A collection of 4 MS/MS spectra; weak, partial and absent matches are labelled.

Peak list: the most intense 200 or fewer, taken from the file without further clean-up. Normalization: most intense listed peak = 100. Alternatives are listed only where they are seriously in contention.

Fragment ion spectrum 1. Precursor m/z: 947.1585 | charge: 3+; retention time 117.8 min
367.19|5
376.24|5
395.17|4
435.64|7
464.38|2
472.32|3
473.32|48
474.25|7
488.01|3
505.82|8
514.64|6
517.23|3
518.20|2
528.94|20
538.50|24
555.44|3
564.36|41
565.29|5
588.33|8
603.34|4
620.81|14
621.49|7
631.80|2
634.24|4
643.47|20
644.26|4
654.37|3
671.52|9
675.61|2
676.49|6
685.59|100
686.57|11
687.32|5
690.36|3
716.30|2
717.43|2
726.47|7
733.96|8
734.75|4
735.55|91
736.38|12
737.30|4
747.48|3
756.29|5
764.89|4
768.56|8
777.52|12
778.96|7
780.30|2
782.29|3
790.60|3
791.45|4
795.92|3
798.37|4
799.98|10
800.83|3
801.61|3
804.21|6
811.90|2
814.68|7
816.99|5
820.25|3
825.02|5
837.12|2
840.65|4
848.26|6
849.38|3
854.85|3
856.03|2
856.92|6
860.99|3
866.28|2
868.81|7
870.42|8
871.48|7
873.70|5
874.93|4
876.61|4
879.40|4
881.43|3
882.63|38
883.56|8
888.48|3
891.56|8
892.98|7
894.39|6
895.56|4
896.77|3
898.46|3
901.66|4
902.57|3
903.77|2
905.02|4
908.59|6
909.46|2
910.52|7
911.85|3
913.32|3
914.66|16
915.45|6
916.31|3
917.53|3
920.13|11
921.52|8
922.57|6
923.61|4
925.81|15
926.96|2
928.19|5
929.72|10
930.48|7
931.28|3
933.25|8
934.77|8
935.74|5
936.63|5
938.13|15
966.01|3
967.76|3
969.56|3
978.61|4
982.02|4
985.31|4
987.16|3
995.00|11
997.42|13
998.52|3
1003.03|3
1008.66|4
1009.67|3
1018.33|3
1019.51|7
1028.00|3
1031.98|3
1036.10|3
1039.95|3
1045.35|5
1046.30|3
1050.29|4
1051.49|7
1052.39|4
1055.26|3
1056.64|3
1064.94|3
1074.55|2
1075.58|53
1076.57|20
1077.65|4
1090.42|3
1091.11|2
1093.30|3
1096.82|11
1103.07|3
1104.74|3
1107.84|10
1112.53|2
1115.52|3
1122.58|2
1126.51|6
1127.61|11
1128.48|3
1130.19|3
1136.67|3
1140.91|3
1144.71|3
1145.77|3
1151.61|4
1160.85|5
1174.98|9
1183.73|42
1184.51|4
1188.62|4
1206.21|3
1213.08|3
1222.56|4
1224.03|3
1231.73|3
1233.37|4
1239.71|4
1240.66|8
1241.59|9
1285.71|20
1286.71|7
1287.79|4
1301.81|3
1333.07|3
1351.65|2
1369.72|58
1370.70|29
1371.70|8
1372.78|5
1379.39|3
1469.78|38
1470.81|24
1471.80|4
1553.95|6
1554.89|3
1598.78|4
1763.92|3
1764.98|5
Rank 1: (tmt)-SSLHTDWALEPSPLPSSSEDPK(tmt) at M+1 - 99%
Matched intensity: 51%
Cleavages seen: 14 of 21
Marked peaks:
* 473.32 = y2
* 474.25 = y2 iso1
* 528.94 = b7^2+
* 538.50 = y8^2+
* 564.36 = b8^2+
* 588.33 = y3
* 620.81 = b9^2+
* 643.47 = y10^2+
* 654.37 = b4
* 685.59 = b10^2+
* 717.43 = y4
* 735.55 = y12^2+
* 768.56 = b12-H2O^2+
* 777.52 = b12^2+
* 799.98 = y13^2+
* 870.42 = b6
* 882.63 = b14^2+
* 891.56 = y6
* 978.61 = y7
* 1056.64 = b7
* 1075.58 = y8
* 1076.57 = y8 iso1
* 1127.61 = b8
* 1128.48 = b8 iso1
* 1183.73 = b20^2+
* 1188.62 = y9
* 1240.66 = b9
* 1285.71 = y10
* 1286.71 = y10 iso1
* 1369.72 = b10
* 1370.70 = b10 iso1
* 1469.78 = y12
* 1470.81 = y12 iso1
* 1598.78 = y13
* 1763.92 = b14

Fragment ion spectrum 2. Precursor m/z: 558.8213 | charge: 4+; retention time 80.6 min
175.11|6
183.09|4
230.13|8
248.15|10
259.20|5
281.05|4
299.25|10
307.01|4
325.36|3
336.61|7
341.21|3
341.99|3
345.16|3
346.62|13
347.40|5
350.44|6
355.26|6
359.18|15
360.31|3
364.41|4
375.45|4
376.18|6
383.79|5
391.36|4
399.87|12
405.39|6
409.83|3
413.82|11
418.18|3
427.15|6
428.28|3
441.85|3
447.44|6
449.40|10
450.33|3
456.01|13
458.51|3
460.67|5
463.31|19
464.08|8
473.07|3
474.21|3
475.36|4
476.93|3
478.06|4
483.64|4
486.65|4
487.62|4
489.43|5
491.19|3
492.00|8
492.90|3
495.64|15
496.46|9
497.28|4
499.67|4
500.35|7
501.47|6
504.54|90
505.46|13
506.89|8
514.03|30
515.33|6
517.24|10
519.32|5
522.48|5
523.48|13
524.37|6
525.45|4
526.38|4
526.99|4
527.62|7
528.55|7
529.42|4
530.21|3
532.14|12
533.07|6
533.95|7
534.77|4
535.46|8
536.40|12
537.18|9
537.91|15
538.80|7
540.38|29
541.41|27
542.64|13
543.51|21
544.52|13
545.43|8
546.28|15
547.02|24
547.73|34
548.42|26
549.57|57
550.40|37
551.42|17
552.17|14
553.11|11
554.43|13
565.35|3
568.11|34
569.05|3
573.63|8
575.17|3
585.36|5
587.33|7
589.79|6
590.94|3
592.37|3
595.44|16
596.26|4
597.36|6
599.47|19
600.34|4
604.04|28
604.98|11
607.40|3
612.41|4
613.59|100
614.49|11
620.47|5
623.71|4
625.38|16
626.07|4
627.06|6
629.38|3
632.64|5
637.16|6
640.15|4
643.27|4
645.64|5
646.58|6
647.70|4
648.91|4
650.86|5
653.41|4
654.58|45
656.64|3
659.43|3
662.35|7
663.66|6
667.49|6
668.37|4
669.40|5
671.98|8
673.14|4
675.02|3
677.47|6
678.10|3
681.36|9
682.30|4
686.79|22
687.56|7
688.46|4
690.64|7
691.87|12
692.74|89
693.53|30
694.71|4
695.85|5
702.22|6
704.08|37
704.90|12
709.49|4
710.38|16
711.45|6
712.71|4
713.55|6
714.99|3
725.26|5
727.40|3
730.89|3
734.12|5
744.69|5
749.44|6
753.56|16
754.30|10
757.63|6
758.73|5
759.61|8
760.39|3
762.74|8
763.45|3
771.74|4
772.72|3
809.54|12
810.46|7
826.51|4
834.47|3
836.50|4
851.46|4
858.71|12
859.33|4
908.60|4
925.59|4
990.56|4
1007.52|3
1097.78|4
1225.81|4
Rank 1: (tmt)-MRPLVVTAQPGSGPPRPSR - 99%
Matched intensity: 31%
Cleavages seen: 13 of 18
Marked peaks:
* 175.11 = y1
* 359.18 = y3
* 360.31 = y3 iso1
* 413.82 = b5^2+
* 456.01 = y9^2+
* 463.31 = b6^2+
* 504.54 = y10^2+
* 514.03 = b7^2+
* 515.33 = y4
* 517.24 = b2
* 549.57 = b8^2+
* 554.43 = prec-H2O^4+
* 568.11 = y11^2+
* 604.04 = y12^2+
* 612.41 = y5
* 613.59 = b9^2+
* 654.58 = y13^2+
* 704.08 = y14^2+
* 710.38 = b4-NH3
* 711.45 = b4-NH3 iso1
* 727.40 = b4
* 753.56 = y15^2+ or b13-H2O^2+
* 762.74 = b13^2+
* 826.51 = b5
* 858.71 = y17^2+
* 925.59 = b6
* 1007.52 = y10
* 1225.81 = b9

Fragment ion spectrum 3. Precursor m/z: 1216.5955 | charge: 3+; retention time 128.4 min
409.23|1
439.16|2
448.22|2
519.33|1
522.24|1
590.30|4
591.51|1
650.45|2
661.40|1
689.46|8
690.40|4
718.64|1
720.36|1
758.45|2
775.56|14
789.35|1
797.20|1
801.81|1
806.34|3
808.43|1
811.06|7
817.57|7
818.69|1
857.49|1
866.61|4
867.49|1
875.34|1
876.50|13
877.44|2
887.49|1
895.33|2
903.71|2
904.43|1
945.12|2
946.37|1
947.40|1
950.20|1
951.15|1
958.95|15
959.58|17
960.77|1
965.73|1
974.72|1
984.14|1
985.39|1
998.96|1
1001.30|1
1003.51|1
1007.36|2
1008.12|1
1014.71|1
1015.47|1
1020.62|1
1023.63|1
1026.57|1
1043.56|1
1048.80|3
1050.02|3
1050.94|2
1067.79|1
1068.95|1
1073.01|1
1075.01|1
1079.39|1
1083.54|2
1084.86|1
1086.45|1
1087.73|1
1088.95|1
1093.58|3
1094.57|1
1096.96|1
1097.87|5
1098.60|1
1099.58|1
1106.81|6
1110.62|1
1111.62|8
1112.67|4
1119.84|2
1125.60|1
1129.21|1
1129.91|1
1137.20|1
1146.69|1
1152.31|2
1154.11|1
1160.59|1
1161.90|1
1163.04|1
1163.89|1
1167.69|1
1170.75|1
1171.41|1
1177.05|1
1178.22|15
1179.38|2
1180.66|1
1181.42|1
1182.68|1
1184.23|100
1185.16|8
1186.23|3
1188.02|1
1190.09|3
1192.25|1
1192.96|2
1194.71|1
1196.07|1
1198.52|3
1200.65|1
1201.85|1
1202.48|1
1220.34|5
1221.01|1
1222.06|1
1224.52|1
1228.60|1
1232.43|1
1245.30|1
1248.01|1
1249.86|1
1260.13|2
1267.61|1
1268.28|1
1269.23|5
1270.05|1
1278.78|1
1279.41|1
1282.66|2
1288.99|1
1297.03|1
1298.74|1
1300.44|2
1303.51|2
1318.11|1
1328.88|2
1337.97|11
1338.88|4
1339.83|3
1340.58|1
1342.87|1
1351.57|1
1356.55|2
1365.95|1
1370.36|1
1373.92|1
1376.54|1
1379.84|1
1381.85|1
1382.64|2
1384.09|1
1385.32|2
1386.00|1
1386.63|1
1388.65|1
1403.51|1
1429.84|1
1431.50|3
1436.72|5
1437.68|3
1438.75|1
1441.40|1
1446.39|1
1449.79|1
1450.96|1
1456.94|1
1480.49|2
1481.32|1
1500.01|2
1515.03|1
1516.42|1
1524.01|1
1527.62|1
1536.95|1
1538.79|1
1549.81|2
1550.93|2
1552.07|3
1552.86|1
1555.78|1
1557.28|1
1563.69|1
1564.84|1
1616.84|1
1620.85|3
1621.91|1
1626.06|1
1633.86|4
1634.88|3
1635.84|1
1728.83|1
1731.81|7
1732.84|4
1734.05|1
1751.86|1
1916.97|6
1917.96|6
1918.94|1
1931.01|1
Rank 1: (tmt)-AFAAVPTSHPPEDAPAQPPTPGPAAS(ph)PEQLSFR - 95%
Matched intensity: 53%
Cleavages seen: 9 of 32
Marked peaks:
* 590.30 = b4
* 689.46 = b5
* 690.40 = b5 iso1
* 775.56 = b13^2+
* 811.06 = b14^2+
* 817.57 = y16-H3PO4^2+
* 866.61 = y16^2+
* 876.50 = y7
* 877.44 = y7 iso1
* 958.95 = b17^2+
* 1050.02 = y20^2+
* 1093.58 = b9-H2O
* 1094.57 = b9-H2O iso1
* 1106.81 = b20^2+
* 1111.62 = b9
* 1112.67 = b9 iso1
* 1184.23 = prec-H3PO4^3+
* 1269.23 = y24^2+
* 1282.66 = y11
* 1337.97 = b26-H3PO4^2+ or y25^2+
* 1382.64 = y27-H3PO4^2+
* 1436.72 = y13
* 1437.68 = y13 iso1
* 1549.81 = b13
* 1550.93 = b13 iso1
* 1552.07 = y31-H3PO4^2+
* 1620.85 = b14
* 1621.91 = b14 iso1
* 1633.86 = y16-H3PO4
* 1731.81 = y16
* 1732.84 = y16 iso1
* 1916.97 = b17
* 1917.96 = b17 iso1

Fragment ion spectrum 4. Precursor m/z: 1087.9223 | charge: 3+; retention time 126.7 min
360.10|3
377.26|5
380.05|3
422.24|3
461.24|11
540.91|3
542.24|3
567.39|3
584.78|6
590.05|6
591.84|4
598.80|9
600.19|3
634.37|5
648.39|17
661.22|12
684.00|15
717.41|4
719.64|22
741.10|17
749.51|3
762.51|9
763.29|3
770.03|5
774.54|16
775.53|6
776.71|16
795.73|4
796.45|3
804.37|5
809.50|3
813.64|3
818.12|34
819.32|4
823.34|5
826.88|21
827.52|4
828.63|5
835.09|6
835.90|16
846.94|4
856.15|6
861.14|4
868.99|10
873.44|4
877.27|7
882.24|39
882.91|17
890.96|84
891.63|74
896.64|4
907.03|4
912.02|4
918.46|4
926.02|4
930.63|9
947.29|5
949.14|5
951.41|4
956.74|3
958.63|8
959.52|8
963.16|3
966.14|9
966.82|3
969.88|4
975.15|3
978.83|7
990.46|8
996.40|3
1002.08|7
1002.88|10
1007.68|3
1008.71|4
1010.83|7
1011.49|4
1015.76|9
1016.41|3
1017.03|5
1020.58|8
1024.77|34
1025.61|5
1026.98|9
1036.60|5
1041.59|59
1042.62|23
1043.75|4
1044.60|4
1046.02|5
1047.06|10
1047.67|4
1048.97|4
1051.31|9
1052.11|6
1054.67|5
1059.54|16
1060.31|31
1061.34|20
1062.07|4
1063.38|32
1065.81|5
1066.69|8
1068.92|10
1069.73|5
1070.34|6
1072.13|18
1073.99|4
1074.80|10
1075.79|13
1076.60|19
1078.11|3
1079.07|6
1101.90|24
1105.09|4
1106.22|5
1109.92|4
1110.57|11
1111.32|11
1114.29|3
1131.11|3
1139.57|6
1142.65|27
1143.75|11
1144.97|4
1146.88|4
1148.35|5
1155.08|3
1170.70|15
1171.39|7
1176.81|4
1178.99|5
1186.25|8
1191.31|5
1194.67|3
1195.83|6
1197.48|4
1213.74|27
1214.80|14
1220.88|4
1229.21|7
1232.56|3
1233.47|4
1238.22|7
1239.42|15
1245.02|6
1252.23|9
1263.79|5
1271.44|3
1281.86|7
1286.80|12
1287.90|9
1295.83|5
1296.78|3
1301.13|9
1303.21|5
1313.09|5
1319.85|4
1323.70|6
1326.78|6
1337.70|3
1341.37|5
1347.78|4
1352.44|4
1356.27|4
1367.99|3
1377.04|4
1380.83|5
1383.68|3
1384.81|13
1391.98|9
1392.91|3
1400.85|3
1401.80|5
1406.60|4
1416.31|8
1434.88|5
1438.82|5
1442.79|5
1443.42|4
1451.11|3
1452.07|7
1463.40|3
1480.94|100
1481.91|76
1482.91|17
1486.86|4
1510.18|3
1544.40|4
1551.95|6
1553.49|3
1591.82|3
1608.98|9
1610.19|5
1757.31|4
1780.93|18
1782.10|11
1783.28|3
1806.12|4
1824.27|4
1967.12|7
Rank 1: (tmt)-FPSNSPVTHVAANTQPGLATPAVITVTANR at M+1 - 75%
Marked peaks:
* 377.26 = b1
* 461.24 = y4
* 598.80 = b9^2+
* 648.39 = b10^2+
* 661.22 = y6
* 684.00 = b11^2+
* 719.64 = b12^2+
* 741.10 = y15^2+
* 762.51 = b5
* 774.54 = y7
* 775.53 = y7 iso1
* 776.71 = b13^2+
* 818.12 = b14-H2O^2+
* 826.88 = b14^2+
* 873.44 = y8
* 882.24 = b15-H2O^2+
* 890.96 = b15^2+
* 930.63 = b16-H2O^2+ or a7
* 958.63 = b7
* 1015.76 = b18-H2O^2+
* 1024.77 = b18^2+
* 1041.59 = y10
* 1042.62 = y10 iso1
* 1051.31 = b19-H2O^2+
* 1059.54 = b8
* 1060.31 = b19^2+
* 1101.90 = y22^2+ or b20-H2O^2+
* 1110.57 = b20^2+
* 1142.65 = y11
* 1143.75 = y11 iso1
* 1194.67 = b22^2+
* 1213.74 = y12
* 1214.80 = y12 iso1
* 1301.13 = b24^2+
* 1326.78 = y13
* 1391.98 = b26-H2O^2+
* 1480.94 = y15
* 1481.91 = y15 iso1
* 1486.86 = b28^2+
* 1608.98 = y16
* 1780.93 = b15
* 1782.10 = b15 iso1

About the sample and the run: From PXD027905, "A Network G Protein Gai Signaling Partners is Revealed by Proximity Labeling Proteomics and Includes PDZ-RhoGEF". Organism of origin: Homo sapiens. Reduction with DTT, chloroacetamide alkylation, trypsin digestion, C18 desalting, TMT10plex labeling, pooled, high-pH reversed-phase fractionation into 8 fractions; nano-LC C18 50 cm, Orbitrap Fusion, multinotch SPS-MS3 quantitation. Digestion: trypsin. Mass spectrometer: Orbitrap Fusion. Fragmentation method: CID. Low-resolution MS/MS; allow 0.5 m/z on fragment masses.